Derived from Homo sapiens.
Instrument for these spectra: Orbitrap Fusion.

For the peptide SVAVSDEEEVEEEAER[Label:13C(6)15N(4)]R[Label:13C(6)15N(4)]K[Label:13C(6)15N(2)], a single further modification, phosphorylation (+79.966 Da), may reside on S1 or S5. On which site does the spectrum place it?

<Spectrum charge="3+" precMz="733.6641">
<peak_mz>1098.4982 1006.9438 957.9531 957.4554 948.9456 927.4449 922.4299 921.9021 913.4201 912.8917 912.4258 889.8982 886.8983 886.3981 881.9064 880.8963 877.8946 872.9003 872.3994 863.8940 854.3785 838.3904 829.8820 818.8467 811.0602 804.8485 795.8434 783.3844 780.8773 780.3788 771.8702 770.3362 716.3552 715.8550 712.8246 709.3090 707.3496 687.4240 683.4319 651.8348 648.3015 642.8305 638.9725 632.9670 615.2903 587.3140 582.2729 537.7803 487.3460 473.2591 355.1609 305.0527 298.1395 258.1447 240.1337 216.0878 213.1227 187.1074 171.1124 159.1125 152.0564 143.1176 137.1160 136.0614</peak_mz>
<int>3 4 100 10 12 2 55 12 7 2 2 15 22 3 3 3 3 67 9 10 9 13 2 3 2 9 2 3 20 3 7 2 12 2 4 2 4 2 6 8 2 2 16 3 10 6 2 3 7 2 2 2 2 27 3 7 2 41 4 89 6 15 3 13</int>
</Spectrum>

The modification lies on S5, hence SVAVS[Phospho]DEEEVEEEAER[Label:13C(6)15N(4)]R[Label:13C(6)15N(4)]K[Label:13C(6)15N(2)]. b2 at 187.1074, b3 at 258.1447 and y16^2 at 1006.9438 can be explained by S5 but not by S1.

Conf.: almost certain
Annotation: 137.1160: y1-H2O | 143.1176: internal-VA-CO | 159.1125: a2 | 171.1124: internal-VA | 187.1074: b2 | 240.1337: b3-H2O | 258.1447: b3 | 473.2591: y7^2 | 487.3460: y3 | 537.7803: y8^2 | 587.3140: y9^2 | 642.8305: y10-H2O^2 | 651.8348: y10^2 | 687.4240: y5 | 707.3496: y11-H2O^2 | 716.3552: y11^2 | 771.8702: y12-H2O^2 | 780.8773: y12^2 | 829.8820: y13-NH3^2 | 838.3904: y13^2 | 872.9003: y14-H3PO4^2 | 912.8917: y14-H2O^2 | 922.4299: y15-H3PO4^2 | 957.9531: y16-H3PO4^2 | 1006.9438: y16^2